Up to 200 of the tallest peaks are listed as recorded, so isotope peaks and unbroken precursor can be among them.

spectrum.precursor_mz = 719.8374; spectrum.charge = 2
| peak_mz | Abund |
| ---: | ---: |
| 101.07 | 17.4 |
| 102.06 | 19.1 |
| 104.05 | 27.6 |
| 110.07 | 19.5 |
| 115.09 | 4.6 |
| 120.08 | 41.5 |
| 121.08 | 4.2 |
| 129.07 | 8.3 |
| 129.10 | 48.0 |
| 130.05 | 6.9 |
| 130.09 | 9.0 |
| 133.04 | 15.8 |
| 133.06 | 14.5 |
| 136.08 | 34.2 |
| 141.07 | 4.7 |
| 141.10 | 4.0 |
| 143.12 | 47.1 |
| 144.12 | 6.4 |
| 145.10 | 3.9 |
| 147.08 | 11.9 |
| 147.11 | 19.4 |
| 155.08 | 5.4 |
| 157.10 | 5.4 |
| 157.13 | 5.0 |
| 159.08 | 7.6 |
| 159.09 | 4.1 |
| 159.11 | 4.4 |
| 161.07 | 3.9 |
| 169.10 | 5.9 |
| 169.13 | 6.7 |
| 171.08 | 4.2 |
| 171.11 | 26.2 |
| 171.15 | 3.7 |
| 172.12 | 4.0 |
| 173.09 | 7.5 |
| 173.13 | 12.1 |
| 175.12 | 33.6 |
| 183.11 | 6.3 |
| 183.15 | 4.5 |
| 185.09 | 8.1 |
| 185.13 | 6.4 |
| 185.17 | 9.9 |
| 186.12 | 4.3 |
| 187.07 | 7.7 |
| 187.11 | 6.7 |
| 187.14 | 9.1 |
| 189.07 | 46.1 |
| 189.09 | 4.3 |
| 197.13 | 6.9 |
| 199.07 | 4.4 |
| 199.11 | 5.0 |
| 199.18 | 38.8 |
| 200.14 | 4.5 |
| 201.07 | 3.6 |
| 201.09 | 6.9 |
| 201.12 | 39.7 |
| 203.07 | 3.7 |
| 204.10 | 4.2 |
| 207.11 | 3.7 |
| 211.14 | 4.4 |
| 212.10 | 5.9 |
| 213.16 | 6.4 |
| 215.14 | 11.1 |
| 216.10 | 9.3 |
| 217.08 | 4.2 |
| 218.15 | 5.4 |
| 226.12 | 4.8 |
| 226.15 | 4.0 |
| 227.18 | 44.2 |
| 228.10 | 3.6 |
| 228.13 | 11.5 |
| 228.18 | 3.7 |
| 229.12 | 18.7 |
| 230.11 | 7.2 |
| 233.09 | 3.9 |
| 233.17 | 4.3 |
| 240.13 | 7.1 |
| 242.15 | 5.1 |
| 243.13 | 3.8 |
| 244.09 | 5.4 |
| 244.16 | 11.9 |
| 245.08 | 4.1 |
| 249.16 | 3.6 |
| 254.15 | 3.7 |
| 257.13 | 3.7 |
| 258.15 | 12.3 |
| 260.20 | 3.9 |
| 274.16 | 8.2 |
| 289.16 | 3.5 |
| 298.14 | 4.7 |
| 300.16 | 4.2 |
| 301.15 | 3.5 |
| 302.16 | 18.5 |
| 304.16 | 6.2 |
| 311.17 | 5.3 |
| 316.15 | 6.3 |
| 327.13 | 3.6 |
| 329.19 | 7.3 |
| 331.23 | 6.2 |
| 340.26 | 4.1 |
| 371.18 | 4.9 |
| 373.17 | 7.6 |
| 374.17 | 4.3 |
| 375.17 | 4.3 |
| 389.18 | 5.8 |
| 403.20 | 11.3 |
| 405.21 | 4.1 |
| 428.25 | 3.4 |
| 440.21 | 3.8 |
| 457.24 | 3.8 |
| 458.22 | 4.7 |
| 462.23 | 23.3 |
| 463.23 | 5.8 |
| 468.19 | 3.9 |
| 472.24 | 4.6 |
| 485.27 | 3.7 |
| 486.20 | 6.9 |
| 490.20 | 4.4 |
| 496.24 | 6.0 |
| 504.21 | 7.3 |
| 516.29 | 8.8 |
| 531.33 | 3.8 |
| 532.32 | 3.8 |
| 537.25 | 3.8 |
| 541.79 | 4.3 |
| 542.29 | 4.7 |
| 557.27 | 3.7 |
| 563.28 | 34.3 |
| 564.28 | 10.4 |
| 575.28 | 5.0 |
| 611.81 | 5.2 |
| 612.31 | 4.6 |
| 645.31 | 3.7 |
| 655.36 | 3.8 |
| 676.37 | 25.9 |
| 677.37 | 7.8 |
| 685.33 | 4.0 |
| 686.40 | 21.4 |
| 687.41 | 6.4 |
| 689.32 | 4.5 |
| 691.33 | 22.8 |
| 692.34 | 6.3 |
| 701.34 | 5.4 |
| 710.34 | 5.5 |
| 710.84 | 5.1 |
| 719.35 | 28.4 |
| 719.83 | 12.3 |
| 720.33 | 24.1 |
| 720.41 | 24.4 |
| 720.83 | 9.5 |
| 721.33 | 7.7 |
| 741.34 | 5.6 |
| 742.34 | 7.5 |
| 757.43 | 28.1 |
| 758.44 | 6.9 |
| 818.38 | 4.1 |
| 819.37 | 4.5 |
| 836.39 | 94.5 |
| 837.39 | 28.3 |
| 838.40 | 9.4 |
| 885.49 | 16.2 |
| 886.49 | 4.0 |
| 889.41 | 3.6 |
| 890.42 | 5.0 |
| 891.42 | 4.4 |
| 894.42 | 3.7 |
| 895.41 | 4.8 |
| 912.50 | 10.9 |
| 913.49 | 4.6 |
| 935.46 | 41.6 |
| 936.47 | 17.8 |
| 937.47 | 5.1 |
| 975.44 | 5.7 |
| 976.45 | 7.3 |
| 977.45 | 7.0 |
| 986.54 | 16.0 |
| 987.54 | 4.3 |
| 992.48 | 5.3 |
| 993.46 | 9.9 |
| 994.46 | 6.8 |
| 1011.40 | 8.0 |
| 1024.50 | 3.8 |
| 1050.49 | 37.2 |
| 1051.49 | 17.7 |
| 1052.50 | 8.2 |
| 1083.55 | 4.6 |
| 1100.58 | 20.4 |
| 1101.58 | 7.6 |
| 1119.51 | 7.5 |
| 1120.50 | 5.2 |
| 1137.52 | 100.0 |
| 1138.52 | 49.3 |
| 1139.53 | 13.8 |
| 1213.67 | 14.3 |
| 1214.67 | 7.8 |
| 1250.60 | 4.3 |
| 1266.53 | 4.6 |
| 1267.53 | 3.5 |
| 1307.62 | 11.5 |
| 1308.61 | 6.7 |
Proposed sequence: MGISDVC[+57.0215]LTGTER
Reliability: 0.99
Next best: none in contention
Modifications: carbamidomethylation on C7
Monoisotopic mass: 1437.6592 Da
Matched intensity: 38%
Protein match: Uncharacterized protein (GL50803_0013584, A8BYL1)
Protein's organism: Giardia intestinalis
Stretches of unproven order: none
Peak annotations:
| m/z | ion |
|---|---|
| 102.06 | immonium E |
| 104.05 | immonium M |
| 133.04 | immonium C(cam) |
| 161.07 | a2 |
| 175.12 | y1 |
| 189.07 | b2 |
| 240.13 | int GIS-18 |
| 258.15 | int GIS |
| 274.16 | a3 |
| 298.14 | int ISD-18 |
| 302.16 | b3 |
| 304.16 | y2 |
| 316.15 | int ISD |
| 371.18 | b4-18 |
| 373.17 | int GISD |
| 374.17 | int GISD 13C |
| 389.18 | b4 |
| 405.21 | y3 |
| 462.23 | y4 |
| 463.23 | y4 13C |
| 486.20 | b5-18 |
| 504.21 | b5 |
| 563.28 | y5 |
| 564.28 | y5 13C |
| 645.31 | y12-18(2+) |
| 676.37 | y6 |
| 677.37 | y6 13C |
| 818.38 | y7-18 |
| 819.37 | y7-17 |
| 836.39 | y7 |
| 837.39 | y7 13C |
| 838.40 | y7 13C2 |
| 935.46 | y8 |
| 936.47 | y8 13C |
| 937.47 | y8 13C2 |
| 1050.49 | y9 |
| 1051.49 | y9 13C |
| 1052.50 | y9 13C2 |
| 1119.51 | y10-18 |
| 1120.50 | y10-17 |
| 1137.52 | y10 |
| 1138.52 | y10 13C |
| 1139.53 | y10 13C2 |
| 1250.60 | y11 |
| 1307.62 | y12 |
| 1308.61 | y12 13C |

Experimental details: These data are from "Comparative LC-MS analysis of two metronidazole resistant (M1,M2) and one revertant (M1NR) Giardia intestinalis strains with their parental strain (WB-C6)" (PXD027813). Sample source (organism): Giardia lamblia ATCC 50803. The sample: material: trophozoite cells; medium: TYI-S-33; strain: WB-C6; genotype: parental, metronidazole sensitive. The proteins were cleaved with trypsin. Instrument = Q Exactive Plus; fragmentation = HCD.